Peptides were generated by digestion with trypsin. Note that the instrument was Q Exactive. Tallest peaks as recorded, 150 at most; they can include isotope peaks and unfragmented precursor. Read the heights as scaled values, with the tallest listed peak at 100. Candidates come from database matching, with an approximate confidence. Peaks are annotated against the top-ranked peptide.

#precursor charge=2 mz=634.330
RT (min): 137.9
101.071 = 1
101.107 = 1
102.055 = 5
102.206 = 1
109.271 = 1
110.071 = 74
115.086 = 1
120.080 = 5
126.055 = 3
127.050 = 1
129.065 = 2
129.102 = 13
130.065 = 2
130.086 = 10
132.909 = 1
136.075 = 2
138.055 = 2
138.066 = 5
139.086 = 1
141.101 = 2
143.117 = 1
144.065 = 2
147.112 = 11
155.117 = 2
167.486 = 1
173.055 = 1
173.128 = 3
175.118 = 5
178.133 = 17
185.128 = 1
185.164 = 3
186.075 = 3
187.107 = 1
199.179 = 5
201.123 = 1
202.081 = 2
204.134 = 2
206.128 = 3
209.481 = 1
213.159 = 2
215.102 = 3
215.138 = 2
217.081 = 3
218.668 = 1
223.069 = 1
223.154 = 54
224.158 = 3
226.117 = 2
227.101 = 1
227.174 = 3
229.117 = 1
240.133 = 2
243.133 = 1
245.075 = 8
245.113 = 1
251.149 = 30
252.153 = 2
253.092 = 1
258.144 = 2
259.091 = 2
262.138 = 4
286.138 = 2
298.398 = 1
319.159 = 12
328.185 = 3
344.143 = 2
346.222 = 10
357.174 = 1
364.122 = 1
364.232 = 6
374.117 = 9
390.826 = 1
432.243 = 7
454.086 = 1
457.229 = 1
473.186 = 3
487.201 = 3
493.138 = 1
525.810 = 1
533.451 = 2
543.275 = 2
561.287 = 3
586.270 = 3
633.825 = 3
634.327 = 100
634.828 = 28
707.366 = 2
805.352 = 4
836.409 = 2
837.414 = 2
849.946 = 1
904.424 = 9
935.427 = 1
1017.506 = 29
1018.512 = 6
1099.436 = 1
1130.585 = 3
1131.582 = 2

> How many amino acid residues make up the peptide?
A total of 11 residues.

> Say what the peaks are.
147.112 [y1], 262.138 [y2], 319.159 [y3], 432.243 [y4], 561.287 [y5], 805.352 [y7], 904.424 [y8], 1017.506 [y9], 1130.585 [y10], 251.149 [b2], 364.232 [b3], 707.366 [b6], 836.409 [b7], 129.102 [y1-H2O], 130.086 [y1-NH3], 245.113 [y2-NH3], 543.275 [y5-H2O], 346.222 [b3-H2O], 223.154 [a2], 634.327 [prec++], 173.055 [int. GD], 185.164 [int. IV-CO], 187.107 [int. VD-CO], 199.179 [int. II-CO], 213.159 [int. IV], 215.102 [int. VD], 215.138 [int. EI-CO], 217.081 [int. DE-CO], 227.174 [int. II], 243.133 [int. EI], 245.075 [int. DE], 259.091 [int. EE], 286.138 [int. IGD], 328.185 [int. IVD], 344.143 [int. VDE], 374.117 [int. DEE], 457.229 [int. IVDE], 473.186 [int. VDEE], 487.201 [int. DEEI], 101.107 [imm. K], 102.055 [imm. E], 110.071 [imm. H], 224.158 [a2 13C], 252.153 [b2 13C], 634.828 [prec++ 13C], 837.414 [b7 13C], 1018.512 [y9 13C], 1131.582 [y10 13C]

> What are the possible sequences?
HIIVDEEIGDK 0.99

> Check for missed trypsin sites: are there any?
None present.

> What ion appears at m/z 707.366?
m/z 707.366 = b6; the first 6 residues (HIIVDE), charge 1+.